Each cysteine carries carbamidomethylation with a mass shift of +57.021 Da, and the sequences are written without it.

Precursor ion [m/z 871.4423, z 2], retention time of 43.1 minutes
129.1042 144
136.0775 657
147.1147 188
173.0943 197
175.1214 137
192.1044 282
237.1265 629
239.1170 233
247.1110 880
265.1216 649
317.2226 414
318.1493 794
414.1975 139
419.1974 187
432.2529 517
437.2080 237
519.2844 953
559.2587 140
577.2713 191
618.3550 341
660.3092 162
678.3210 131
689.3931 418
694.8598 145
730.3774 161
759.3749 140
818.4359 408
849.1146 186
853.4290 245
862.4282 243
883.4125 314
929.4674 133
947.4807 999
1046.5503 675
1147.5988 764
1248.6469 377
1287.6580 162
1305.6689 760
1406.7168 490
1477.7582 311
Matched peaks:
m/z 947.4807: y9
m/z 519.2844: y5
m/z 247.1110: b2-H2O
m/z 318.1493: b3-H2O
m/z 1147.5988: y11
m/z 1305.6689: y13
m/z 1046.5503: y10
m/z 136.0775: imm(Y)
m/z 265.1216: b2
m/z 237.1265: a2
m/z 432.2529: y4
m/z 1406.7168: y14
m/z 689.3931: y7
m/z 317.2226: y3
m/z 818.4359: y8
m/z 1248.6469: y12
m/z 618.3550: y6
m/z 1477.7582: y15
m/z 862.4282: prec-H2O(2+)
m/z 437.2080: b4
m/z 173.0943: int. TA
m/z 577.2713: b6-H2O
m/z 147.1147: y1
m/z 419.1974: b4-H2O
m/z 1287.6580: y13-H2O
m/z 730.3774: y15-H2O(2+)
m/z 694.8598: y14-H2O(2+)
m/z 129.1042: y1-H2O
m/z 929.4674: y9-H2O
m/z 678.3210: b7-H2O
Ranking:
- YTATGTTVEEAVSN[Deamidated]GLK, 99%
Theoretical neutral mass: 1740.8418 Da
Error: +16.2 ppm
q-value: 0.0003
Taxon: Carnobacterium maltaromaticum
Measured neutral mass: 1740.870 Da
Order not shown by the fragments: Y1-T2, G15-L16

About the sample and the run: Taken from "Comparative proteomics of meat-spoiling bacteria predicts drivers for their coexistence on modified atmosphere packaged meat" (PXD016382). Digestion: trypsin. Mass spectrometer Q Exactive HF-X, fragmentation HCD.